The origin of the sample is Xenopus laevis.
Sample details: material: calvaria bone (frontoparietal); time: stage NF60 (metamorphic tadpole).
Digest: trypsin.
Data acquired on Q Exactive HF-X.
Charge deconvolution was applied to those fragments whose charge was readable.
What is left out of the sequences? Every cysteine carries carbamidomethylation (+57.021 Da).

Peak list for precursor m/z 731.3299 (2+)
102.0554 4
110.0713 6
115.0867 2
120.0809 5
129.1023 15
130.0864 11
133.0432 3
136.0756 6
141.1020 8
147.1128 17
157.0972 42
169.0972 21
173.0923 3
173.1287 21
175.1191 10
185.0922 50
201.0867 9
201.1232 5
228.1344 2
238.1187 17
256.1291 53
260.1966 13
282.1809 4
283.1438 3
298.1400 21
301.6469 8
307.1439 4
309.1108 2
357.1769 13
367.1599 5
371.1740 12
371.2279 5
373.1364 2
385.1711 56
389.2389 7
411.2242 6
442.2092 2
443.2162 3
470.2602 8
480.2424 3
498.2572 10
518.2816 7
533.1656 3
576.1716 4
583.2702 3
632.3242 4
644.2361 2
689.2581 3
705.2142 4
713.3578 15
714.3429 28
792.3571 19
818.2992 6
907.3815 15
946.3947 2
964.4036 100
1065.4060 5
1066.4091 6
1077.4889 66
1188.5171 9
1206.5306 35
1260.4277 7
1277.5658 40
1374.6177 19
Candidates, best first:
1. SPAELGDCNEELK (0.99)
Modifications: only the fixed ones; Chemical formula: C59H96N16O25S; Calculated mass: 1460.6453 Da; Matched intensity: 81%; Cleavages seen: 12 of 12; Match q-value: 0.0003; Order taken from the database: none
Fragment assignments:
- 102.0554: Imm-E
- 129.1023: y1-H2O
- 130.0864: y1-NH3
- 133.0432: Imm-C(cam)
- 141.1020: int(PA-CO)
- 147.1128: y1
- 157.0972: a2
- 169.0972: int(PA)
- 173.0923: int(AE-CO)
- 185.0922: b2
- 201.0867: int(AE)
- 228.1344: a3
- 238.1187: b3-H2O
- 256.1291: b3
- 260.1966: y2
- 298.1400: int(PAE)
- 357.1769: a4
- 367.1599: b4-H2O
- 371.2279: y3-H2O
- 373.1364: int(NEE)
- 385.1711: b4
- 389.2389: y3
- 411.2242: int(PAEL)
- 470.2602: a5
- 480.2424: b5-H2O
- 498.2572: b5
- 518.2816: y4
- 533.1656: int(CNEE)
- 583.2702: int(PAELGD)
- 632.3242: y5
- 792.3571: y6
- 907.3815: y7
- 946.3947: y8-H2O
- 964.4036: y8
- 1077.4889: y9
- 1188.5171: y10-H2O
- 1206.5306: y10
- 1277.5658: y11
- 1374.6177: y12